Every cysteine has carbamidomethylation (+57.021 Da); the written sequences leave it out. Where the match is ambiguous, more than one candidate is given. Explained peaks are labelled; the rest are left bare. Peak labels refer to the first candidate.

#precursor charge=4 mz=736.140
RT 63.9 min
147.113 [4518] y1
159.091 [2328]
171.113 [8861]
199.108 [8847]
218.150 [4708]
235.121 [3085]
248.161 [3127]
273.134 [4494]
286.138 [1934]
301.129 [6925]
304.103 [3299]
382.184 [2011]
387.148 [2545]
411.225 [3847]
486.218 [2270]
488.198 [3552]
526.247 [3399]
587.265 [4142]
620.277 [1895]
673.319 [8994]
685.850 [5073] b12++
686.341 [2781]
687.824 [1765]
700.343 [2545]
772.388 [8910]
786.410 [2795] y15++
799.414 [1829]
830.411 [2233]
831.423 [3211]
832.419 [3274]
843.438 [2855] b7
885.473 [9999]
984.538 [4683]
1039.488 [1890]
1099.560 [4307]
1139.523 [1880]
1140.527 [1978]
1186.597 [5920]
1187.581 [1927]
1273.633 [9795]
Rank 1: IKEETEIIEGEVVEIQIDRPATGTGSK
How sure: 60%
Measured neutral mass: 2940.531 Da
Probably co-isolated: TPSSDVLVFDYTK (2+), giving 199.108 -> b2 | 248.161 -> y2 | 286.138 -> b3 | 411.225 -> y3 | 488.198 -> b5 | 526.247 -> y4 | 587.265 -> b6 | 673.319 -> y5 | 772.388 -> y6 | 799.414 -> b8 | 885.473 -> y7 | 984.538 -> y8 | 1099.560 -> y9 | 1186.597 -> y10 | 1273.633 -> y11

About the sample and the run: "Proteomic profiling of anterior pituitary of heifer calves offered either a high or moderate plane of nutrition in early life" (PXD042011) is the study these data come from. The sample originates from Bos taurus. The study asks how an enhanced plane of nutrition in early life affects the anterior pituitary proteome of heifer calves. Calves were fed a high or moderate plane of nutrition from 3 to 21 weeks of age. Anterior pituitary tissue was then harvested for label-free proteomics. Sample details: material: anterior pituitary; time: 21 weeks of age. Proteins were proteolysed with trypsin. These are HCD spectra acquired on Q Exactive HF.